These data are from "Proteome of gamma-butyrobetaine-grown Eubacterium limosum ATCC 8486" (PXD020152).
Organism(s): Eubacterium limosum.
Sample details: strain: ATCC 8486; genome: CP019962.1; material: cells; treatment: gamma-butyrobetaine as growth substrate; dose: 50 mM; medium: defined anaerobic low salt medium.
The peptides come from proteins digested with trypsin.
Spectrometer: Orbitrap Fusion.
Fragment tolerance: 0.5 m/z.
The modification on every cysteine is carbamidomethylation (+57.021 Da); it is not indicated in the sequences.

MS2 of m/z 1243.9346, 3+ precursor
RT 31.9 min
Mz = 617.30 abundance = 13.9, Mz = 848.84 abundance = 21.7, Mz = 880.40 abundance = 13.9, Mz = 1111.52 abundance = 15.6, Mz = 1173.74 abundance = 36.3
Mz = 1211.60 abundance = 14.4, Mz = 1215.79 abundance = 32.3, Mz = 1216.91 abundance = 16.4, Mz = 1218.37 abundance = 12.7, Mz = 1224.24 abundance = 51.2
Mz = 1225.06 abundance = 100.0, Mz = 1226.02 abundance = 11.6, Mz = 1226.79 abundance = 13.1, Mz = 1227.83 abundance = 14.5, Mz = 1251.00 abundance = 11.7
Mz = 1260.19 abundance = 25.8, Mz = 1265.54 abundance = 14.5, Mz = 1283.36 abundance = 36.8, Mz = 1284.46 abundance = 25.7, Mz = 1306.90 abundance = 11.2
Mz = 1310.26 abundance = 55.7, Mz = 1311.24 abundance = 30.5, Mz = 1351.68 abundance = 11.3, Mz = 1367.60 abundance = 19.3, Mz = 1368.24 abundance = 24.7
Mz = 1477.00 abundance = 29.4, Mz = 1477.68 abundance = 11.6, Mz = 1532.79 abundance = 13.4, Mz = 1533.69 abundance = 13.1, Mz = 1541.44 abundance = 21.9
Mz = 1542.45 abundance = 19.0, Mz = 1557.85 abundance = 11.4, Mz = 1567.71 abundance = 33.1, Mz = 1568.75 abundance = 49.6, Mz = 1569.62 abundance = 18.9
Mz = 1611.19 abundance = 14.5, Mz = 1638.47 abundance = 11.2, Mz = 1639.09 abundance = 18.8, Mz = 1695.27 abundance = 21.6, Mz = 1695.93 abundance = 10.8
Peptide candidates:
#1 NVGAIGHEAFDTAPPALEEDKPMESETYILSQNR | probable
Formula: C161H249N43O57S
Calculated monoisotopic mass: 3728.7628 Da
Error: +5.1 ppm
Bonds covered: 11 of 33
Neutral mass: 3728.782 Da
Stretches of unproven order: N1-A4, G6-H7, A9-F10, T12-A13, A16-D20, P22-I29, L30-R34
Peak annotations: 617.30 -> y(5); 1111.52 -> b(11); 1224.24 -> y(21)^2+; 1265.54 -> b(13)-18; 1283.36 -> b(13); 1284.46 -> b(13) 13C; 1310.26 -> y(23)^2+; 1367.60 -> y(24)^2+; 1477.00 -> y(26)^2+; 1477.68 -> b(15); 1541.44 -> y(27)^2+; 1567.71 -> y(13); 1638.47 -> y(29)^2+; 1695.27 -> y(30)^2+; 1695.93 -> y(14)